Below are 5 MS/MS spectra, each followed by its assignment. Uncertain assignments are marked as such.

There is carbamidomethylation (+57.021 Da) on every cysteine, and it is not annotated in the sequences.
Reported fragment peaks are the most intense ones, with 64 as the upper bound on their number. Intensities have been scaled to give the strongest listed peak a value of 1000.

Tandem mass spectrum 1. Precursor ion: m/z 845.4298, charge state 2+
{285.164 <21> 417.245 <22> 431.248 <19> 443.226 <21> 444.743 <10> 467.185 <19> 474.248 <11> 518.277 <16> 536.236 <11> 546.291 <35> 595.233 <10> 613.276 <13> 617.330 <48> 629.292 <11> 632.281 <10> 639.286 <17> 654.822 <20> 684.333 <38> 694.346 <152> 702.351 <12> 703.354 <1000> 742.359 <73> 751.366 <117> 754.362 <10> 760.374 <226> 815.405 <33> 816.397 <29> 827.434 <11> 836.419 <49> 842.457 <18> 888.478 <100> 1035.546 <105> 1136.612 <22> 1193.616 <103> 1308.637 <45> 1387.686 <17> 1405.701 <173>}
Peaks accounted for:
417.245,y3
546.291,y4
617.330,y5
888.478,y7
444.743,y7^2
1035.546,y8
518.277,y8^2
1136.612,y9
1193.616,y10
1308.637,y11
654.822,y11^2
1405.701,y12
703.354,y12^2
760.374,y13^2
1387.686,y12-18
694.346,y12-18^2
751.366,y13-18^2
536.236,b6-18
836.419,prec-18^2
Proposed sequence: AVNPDGTFK(+56.03)SAEELR (confidence 0.90)
Elemental formula: C73H116N20O26
Calculated monoisotopic mass: 1688.8370 Da
Precursor neutral mass: 1688.845 Da

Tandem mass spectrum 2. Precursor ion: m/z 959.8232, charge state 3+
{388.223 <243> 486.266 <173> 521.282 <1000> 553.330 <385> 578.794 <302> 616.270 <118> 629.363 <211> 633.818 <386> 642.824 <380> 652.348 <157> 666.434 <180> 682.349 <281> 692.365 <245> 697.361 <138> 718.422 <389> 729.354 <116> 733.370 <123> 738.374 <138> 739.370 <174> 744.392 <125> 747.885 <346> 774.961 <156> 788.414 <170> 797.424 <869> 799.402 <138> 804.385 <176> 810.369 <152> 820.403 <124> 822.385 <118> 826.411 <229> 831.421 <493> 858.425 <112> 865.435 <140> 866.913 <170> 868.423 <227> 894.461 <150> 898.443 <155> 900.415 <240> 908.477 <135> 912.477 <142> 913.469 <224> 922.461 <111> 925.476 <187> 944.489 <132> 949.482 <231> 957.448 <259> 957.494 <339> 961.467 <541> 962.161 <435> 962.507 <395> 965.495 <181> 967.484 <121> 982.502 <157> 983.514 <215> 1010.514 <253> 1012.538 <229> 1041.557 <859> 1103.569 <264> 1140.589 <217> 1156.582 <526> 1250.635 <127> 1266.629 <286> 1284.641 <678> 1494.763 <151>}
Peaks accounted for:
388.223,y3
629.363,y6
744.392,y7
831.421,y8
944.489,y9
1041.557,y10
521.282,y10^2
1156.582,y11
578.794,y11^2
692.365,y13^2
983.514,y19^2
912.477,b7
1140.589,b9
1284.641,b11
642.824,b11^2
1494.763,b13
747.885,b13^2
797.424,b14^2
967.484,b17^2
925.476,y18-17^2
894.461,b7-18
1266.629,b11-18
633.818,b11-18^2
682.349,b12-18^2
739.370,b13-17^2
788.414,b14-18^2
Proposed sequence: IGEWLEK(+56.03)VEGSPLVQDPLSDAAVNVR (confidence 0.40)
Precursor neutral mass: 2876.448 Da

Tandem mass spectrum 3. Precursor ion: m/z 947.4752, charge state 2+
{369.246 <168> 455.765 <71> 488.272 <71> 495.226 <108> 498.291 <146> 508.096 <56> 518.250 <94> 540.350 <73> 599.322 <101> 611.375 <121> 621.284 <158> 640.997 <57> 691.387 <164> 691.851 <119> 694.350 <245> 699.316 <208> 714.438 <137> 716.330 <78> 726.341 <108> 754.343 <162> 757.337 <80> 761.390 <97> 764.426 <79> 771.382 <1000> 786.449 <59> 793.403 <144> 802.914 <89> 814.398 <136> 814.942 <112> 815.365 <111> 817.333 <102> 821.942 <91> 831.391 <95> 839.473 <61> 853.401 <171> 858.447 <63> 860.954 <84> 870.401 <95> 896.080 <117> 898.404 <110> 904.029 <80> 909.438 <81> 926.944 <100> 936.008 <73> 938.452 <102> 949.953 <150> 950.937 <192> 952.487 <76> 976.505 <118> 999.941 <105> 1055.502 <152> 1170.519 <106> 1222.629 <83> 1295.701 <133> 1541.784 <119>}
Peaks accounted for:
1170.519,y9
369.246,b3
498.291,b4
611.375,b5
839.473,b7
754.343,y12-18^2
Proposed sequence: K(+56.03)ALELLDWDESYLSR (confidence 0.40)
Precursor neutral mass: 1892.936 Da

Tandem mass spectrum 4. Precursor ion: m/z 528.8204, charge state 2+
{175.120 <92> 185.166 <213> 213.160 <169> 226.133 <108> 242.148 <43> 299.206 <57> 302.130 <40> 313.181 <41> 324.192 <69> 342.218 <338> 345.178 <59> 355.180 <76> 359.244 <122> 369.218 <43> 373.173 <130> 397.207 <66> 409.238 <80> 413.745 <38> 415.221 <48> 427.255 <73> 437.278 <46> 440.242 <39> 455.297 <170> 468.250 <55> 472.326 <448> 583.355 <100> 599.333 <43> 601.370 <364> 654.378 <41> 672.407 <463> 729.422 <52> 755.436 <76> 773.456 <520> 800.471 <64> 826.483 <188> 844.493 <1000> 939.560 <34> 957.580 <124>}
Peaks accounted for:
175.120,y1
359.244,y2
472.326,y3
601.370,y4
672.407,y5
773.456,y6
844.493,y7
957.580,y8
213.160,b2
342.218,y2-17
455.297,y3-17
583.355,y4-18
826.483,y7-18
413.745,y7-18^2
939.560,y8-18
185.166,a2
373.173,int(ATAE)
415.221,int(TAEL)
427.255,int(ELK(+56.03))
Proposed sequence: VLATAELK(+56.03)R (confidence 0.90)
Elemental formula: C47H85N13O14
Calculated monoisotopic mass: 1055.6339 Da
Precursor neutral mass: 1055.626 Da

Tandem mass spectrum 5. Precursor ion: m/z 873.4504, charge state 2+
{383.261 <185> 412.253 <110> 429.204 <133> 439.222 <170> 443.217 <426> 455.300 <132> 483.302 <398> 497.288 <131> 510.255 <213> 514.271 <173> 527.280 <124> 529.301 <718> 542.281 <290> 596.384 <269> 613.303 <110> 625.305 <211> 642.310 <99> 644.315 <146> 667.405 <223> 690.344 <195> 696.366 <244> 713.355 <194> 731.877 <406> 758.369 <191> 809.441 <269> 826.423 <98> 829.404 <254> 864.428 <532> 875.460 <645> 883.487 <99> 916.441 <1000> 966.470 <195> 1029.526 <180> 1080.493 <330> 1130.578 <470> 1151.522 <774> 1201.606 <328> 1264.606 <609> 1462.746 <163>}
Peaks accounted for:
529.301,y5
644.315,y6
758.369,y7
829.404,y8
916.441,y9
1029.526,y10
1130.578,y11
1201.606,y12
443.217,b4
542.281,b5
696.366,b7-18
809.441,b8-18
Proposed sequence: AIEEVATISANDPEVGK isolated at M+3 (confidence 0.99)
Elemental formula: C74H123N19O29
Calculated monoisotopic mass: 1741.8734 Da
Precursor neutral mass: 1744.886 Da (M+3 peak)

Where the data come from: The eleven runs carry a common code (Tth41MS) followed by a letter (B, C or D), which may denote samples or conditions. The digesting enzyme was trypsin.